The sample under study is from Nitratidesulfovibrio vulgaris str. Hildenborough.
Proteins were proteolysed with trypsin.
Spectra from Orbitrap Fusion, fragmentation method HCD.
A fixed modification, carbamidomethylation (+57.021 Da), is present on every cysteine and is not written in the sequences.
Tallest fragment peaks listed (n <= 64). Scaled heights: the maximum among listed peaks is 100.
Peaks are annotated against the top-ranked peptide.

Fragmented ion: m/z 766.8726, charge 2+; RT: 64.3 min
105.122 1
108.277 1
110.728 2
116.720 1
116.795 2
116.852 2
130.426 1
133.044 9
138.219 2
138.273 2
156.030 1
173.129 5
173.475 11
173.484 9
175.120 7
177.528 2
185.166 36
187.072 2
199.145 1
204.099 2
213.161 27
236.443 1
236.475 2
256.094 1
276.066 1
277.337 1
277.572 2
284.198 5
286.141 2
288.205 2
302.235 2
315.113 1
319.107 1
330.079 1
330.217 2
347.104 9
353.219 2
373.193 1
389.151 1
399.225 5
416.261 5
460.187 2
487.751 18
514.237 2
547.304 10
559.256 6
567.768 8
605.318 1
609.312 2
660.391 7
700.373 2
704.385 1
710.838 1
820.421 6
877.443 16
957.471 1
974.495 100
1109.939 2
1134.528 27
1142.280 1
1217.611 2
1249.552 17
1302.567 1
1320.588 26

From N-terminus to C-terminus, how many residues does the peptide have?
13 residues in total.

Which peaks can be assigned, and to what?
133.04 imm(C(cam))
175.12 y1
185.17 a2
187.07 int AD
213.16 b2
276.07 int DC
284.20 b3
286.14 int VAD
288.21 y2
315.11 int CPG
347.10 int ADC
373.19 int IMQ
399.23 b4
416.26 y3
487.75 y8^2
547.30 y4
559.26 b5
567.77 y9^2
660.39 y5
820.42 y6
877.44 y7
957.47 y8-NH3
974.50 y8
1134.53 y9
1249.55 y10
1320.59 y11

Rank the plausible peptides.
LVADCPGCIMQLR
Estimated confidence: 99%

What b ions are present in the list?
b2, b3, b4 and b5.

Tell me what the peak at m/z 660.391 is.
m/z 660.391 is labelled y5, which refers to the last 5 residues (IMQLR), charge 1+.

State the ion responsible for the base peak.
Peak m/z 974.495 -> y8: the last 8 residues (PGCIMQLR), charge 1+.